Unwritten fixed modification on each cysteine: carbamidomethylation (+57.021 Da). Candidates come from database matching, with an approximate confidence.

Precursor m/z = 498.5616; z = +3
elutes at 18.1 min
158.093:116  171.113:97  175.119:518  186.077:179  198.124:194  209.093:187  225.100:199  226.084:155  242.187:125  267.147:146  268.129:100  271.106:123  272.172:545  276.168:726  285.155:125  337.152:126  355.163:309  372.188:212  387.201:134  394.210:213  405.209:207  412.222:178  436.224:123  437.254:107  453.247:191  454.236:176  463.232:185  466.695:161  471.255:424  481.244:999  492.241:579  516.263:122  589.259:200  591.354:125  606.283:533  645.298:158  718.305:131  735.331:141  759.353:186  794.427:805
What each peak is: y1 (175.119); y2 (276.168); y3 (405.209); y4 (492.241); y5 (606.283); y6 (735.331); b2 (242.187); b4 (516.263); b5 (645.298); b6 (759.353); y1-17 (158.093); y3-18 (387.201); y5-17 (589.259); y6-17 (718.305)
Sequence: KLCNENENSETR
Estimated confidence: 0.99
Elemental formula: C57H96N20O25S
Calculated monoisotopic mass: 1492.6576 Da
Mass error: +3.6 ppm
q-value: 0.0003
Protein match: Uncharacterized protein (101744156, A0A8R2AS30)
Location: 80-91
Species: Bombyx mori
Observed mass: 1492.663 Da
Residues whose order the peaks leave open: K1-L2, C3-N4

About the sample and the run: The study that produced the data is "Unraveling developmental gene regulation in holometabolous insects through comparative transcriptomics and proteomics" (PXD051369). Taxonomy: Bombyx mori. Conditions of this sample: material: whole animal; time: pupa, day 3 post-pupation; stage: pupa. Digested with trypsin. Instrument: Orbitrap Exploris 480, HCD.